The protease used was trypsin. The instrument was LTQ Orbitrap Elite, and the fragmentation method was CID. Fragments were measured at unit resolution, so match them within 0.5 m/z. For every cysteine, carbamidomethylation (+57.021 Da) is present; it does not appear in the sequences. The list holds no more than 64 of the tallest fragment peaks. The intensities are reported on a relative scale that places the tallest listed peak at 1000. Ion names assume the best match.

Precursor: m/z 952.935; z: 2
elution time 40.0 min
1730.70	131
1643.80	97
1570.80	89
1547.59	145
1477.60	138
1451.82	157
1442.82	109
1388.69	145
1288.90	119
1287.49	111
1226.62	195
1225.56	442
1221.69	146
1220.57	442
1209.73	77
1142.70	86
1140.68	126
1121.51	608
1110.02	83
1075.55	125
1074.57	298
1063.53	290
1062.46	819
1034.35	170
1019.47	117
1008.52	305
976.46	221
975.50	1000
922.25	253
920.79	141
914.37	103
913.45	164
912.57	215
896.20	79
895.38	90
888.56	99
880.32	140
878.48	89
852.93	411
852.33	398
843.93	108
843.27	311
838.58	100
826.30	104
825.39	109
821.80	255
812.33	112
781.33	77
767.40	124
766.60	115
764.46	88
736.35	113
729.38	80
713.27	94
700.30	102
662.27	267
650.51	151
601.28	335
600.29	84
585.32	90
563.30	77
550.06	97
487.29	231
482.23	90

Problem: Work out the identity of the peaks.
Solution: y5 at 662.27; y8 at 1008.52; y9 at 1121.51; y10 at 1220.57; y13 at 1477.60; y15++ at 852.33; b14 at 1442.82; b15 at 1570.80; b16 at 1730.70; b8-NH3 at 767.40; b9-NH3 at 880.32; b12-H2O at 1225.56; y10 13C at 1221.69; b12-H2O 13C at 1226.62

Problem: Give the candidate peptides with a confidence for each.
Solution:
1. SNPEGTVVLACDQAQCR, secure, 99%

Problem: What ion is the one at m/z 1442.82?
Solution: The peak at m/z 1442.82 comes from b14, that is, the first 14 residues (SNPEGTVVLACDQA), charge 1+.

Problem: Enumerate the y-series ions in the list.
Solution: y5, y8, y9, y10, y13 and y15.

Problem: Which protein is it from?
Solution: Carboxypeptidase N subunit 2 (CPN2, P22792), residues 484 to 500.